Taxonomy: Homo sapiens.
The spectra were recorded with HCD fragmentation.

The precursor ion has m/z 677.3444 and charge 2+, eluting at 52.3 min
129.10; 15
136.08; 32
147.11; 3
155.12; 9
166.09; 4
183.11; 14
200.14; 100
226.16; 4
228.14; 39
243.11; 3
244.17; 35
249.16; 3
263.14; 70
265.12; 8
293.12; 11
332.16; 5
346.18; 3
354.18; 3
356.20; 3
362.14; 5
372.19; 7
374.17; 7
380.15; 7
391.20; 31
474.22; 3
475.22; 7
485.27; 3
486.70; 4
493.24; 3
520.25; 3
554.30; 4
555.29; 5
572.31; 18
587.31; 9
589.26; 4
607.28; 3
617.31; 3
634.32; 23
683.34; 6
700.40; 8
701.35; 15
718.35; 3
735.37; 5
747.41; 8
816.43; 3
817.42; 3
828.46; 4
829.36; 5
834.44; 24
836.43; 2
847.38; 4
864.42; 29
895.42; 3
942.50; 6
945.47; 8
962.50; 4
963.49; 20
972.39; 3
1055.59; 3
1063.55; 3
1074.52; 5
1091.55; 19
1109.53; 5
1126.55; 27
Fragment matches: 166.09 [y1 +F], 263.14 [y2 +P], 634.32 [y5 +KNE], 747.41 [y6 +I], 834.44 [y7 +S], 963.49 [y8 +E], 1126.55 [y9 +Y], 228.14 [b2 +NL], 391.20 [b3 +Y], 520.25 [b4 +E], 607.28 [b5 +S], 962.50 [b8 +IKN], 1091.55 [b9 +E], 816.43 [y7-H2O], 817.42 [y7-NH3], 1109.53 [y9-NH3], 374.17 [b3-NH3], 589.26 [b5-H2O], 945.47 [b8-NH3], 1074.52 [b9-NH3], 200.14 [a2], 1063.55 [a9], 265.12 [int. YE-CO], 293.12 [int. YE], 354.18 [int. KNE-H2O], 362.14 [int. YES-H2O], 372.19 [int. KNE], 380.15 [int. YES], 485.27 [int. IKNE], 493.24 [int. LYES], 136.08 [imm(Y)]
Sequence: NLYESIKNEPF
Probability correct: 0.99
Close rivals: none found
PTMs: none
Formula: C62H92N14O20
Calculated monoisotopic mass: 1352.6612 Da
Observed mass: 1352.674 Da
Stretches of unproven order: N1-L2, K7-N8